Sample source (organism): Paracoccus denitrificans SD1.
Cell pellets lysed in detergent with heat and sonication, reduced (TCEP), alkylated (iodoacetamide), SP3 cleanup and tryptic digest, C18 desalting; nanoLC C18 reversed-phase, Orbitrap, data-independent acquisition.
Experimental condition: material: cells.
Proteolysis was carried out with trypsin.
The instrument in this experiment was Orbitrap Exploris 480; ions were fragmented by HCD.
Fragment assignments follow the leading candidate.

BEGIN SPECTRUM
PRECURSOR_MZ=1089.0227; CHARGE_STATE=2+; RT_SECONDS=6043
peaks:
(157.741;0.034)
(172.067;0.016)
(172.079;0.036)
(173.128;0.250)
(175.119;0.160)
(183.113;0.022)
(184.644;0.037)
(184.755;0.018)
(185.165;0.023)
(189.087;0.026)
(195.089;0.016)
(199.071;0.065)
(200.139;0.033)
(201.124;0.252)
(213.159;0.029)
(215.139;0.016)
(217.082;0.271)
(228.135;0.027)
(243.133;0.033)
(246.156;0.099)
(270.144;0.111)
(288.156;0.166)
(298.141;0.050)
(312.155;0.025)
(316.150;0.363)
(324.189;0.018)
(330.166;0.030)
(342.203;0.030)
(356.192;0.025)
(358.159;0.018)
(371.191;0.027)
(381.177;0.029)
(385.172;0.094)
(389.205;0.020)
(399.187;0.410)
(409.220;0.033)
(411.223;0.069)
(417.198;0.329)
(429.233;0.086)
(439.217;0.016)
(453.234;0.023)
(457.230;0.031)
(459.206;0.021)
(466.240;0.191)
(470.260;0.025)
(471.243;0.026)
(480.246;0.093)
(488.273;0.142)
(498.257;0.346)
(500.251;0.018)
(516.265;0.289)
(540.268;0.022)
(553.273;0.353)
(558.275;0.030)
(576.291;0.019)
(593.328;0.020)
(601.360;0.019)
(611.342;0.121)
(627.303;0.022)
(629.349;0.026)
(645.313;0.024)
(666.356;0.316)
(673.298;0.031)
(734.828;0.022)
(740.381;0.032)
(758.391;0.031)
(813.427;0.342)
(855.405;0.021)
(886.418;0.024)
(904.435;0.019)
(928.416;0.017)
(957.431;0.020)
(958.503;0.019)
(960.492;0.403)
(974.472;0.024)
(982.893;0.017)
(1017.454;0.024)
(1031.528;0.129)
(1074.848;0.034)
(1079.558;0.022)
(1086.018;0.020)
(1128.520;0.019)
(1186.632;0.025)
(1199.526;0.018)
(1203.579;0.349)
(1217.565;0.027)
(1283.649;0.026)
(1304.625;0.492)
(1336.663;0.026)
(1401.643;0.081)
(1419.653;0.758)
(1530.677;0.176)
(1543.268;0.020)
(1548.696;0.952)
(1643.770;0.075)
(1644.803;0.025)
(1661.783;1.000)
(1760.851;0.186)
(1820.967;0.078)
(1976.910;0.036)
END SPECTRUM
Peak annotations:
* 175.119 = y1
* 246.156 = y2
* 409.220 = y3
* 466.240 = y4
* 553.273 = y5
* 666.356 = y6
* 813.427 = y7
* 960.492 = y8
* 1031.528 = y9
* 1203.579 = y11
* 1304.625 = y12
* 1419.653 = y13
* 1548.696 = y14
* 1661.783 = y15
* 1760.851 = y16
* 1976.910 = y18
* 201.124 = b2
* 288.156 = b3
* 417.198 = b4
* 516.265 = b5
* 629.349 = b6
* 758.391 = b7
* 974.472 = b9
* 1401.643 = y13-H2O
* 1530.677 = y14-H2O
* 1643.770 = y15-H2O
* 183.113 = b2-H2O
* 270.144 = b3-H2O
* 399.187 = b4-H2O
* 498.257 = b5-H2O
* 611.342 = b6-H2O
* 740.381 = b7-H2O
* 855.405 = b8-H2O
* 173.128 = a2
* 389.205 = a4
* 488.273 = a5
* 185.165 = int VL-CO
* 189.087 = int SE-CO
* 199.071 = int SE-H2O
* 213.159 = int VL
* 215.139 = int LE-CO
* 217.082 = int SE
* 243.133 = int LE
* 298.141 = int SEV-H2O
* 312.155 = int ISE-H2O
* 316.150 = int SEV
* 324.189 = int EVL-H2O
* 330.166 = int ISE
* 342.203 = int EVL
* 358.159 = int LED
* 429.233 = int ISEV
* 457.230 = int VLED
* 459.206 = int LEDT
* 471.243 = int EVLE
Likeliest peptide: SISEVLEDTDGAFFLSGYAR
ID confidence: 0.99
Modifications: none
Elemental formula: C97H145N23O34
Theoretical neutral mass: 2176.0324 Da
Precursor error: -0.7 ppm
Share of listed intensity explained: 88%
Bonds covered: 17 of 19
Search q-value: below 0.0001
Source protein: Outer membrane protein beta-barrel domain-containing protein (Pden_3587, A1B811)
Protein positions: 55-74
Species: Paracoccus denitrificans
Measured neutral mass: 2176.031 Da